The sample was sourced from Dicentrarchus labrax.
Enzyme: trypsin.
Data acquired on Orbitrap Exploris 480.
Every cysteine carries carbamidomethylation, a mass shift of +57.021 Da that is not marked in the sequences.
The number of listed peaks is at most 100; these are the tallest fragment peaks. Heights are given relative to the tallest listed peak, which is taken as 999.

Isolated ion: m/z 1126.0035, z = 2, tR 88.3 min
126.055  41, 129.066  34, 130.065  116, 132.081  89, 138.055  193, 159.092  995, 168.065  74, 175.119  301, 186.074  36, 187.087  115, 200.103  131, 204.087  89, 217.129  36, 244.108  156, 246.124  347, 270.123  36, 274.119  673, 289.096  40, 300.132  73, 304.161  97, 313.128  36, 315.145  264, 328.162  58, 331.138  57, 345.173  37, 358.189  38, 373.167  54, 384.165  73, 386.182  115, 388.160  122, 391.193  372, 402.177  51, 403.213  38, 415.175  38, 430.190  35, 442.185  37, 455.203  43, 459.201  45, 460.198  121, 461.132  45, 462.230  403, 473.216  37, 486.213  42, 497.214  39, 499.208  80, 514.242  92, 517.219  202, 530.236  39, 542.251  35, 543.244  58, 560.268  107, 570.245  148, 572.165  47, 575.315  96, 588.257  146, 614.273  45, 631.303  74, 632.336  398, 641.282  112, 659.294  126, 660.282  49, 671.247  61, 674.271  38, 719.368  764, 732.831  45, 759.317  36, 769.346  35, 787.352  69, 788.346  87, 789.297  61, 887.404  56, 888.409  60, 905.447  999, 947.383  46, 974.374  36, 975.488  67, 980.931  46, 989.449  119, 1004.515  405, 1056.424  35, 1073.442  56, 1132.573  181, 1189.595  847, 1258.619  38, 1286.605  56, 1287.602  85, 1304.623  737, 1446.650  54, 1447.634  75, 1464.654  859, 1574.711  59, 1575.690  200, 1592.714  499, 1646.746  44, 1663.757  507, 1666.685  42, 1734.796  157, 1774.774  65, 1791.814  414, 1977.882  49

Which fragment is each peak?
175.119 -> y1+; 304.161 -> y2+; 391.193 -> y3+; 462.230 -> y4+; 575.315 -> y5+; 632.336 -> y6+; 719.368 -> y7+; 905.447 -> y8+; 1004.515 -> y9+; 1132.573 -> y10+; 1189.595 -> y11+; 1304.623 -> y12+; 1464.654 -> y13+; 732.831 -> y13++; 1592.714 -> y14+; 1663.757 -> y15+; 1734.796 -> y16+; 1791.814 -> y17+; 1977.882 -> y18+; 989.449 -> y18++; 274.119 -> b2+; 460.198 -> b3+; 517.219 -> b4+; 588.257 -> b5+; 659.294 -> b6+; 787.352 -> b7+; 947.383 -> b8+; 1286.605 -> y12-H2O+; 1287.602 -> y12-NH3+; 1446.650 -> y13-H2O+; 1447.634 -> y13-NH3+; 1574.711 -> y14-H2O+; 1575.690 -> y14-NH3+; 788.346 -> y14-NH3++; 1774.774 -> y17-NH3+; 887.404 -> y17-H2O++; 980.931 -> y18-NH3++; 442.185 -> b3-H2O+; 499.208 -> b4-H2O+; 570.245 -> b5-H2O+; 641.282 -> b6-H2O+; 769.346 -> b7-H2O+; 246.124 -> a2+; 631.303 -> a6+; 129.066 -> internal GA; 200.103 -> internal AQ; 244.108 -> internal WG; 289.096 -> internal QC; 313.128 -> internal WSG-H2O; 315.145 -> internal WGA; 328.162 -> internal GAAQ; 331.138 -> internal WSG; 345.173 -> internal WW-CO; 373.167 -> internal WW; 386.182 -> internal WGAA; 430.190 -> internal WWG; 159.092 -> Imm-W

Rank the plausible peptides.
SWWGAAQCN[Deamidated]GQVWSGLASER
Assignment confidence: 99%

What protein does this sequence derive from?
Sushi domain-containing protein (A0A8C4NNZ1), residues 587 to 606.

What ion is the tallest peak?
The peak at m/z 905.447 is y8+: the last 8 residues (WSGLASER), charge 1+.

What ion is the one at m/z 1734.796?
mz=1734.796; ion=y16+; description=the last 16 residues (AAQCNGQVWSGLASER), charge 1+